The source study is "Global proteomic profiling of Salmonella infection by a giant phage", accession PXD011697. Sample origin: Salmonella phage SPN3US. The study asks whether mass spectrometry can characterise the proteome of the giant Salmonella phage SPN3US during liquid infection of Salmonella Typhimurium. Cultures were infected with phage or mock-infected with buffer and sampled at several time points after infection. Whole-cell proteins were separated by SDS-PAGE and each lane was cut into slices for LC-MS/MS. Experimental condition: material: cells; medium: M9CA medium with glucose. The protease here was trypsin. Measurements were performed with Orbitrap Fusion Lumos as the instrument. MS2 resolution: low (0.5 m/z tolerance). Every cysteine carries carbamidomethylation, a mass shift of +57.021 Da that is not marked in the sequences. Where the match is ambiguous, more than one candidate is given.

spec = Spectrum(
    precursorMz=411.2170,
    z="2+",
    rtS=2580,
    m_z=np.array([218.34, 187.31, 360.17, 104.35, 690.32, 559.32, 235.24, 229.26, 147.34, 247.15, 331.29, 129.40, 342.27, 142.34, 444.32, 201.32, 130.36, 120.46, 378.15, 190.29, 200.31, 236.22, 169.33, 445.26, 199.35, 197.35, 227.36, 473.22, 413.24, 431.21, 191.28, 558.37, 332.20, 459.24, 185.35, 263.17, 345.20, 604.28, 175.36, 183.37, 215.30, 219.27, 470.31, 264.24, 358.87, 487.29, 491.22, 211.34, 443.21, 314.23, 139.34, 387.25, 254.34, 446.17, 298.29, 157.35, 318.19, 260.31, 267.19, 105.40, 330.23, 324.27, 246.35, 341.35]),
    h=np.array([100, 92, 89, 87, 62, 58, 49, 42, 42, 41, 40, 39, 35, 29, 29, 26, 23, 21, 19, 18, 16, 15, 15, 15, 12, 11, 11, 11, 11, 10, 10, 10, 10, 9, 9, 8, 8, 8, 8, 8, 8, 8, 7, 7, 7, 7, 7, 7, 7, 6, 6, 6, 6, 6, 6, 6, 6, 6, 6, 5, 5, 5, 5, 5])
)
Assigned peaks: y1 147.34 | y2-H2O 200.31 | y2 218.34 | a2 235.24 | b2 263.17 | y3-NH3 314.23 | y3 331.29 | b3-H2O 360.17 | b3 378.15 | y4 444.32 | b4-H2O 473.22 | b4 491.22 | y5 559.32 | b5 604.28 | y6 690.32
Proposed sequence: MMDLIAK, 99%
Mass error: +0.9 ppm | Bonds covered: 6 of 6 | Measured neutral mass: 820.419 Da | Order taken from the database: none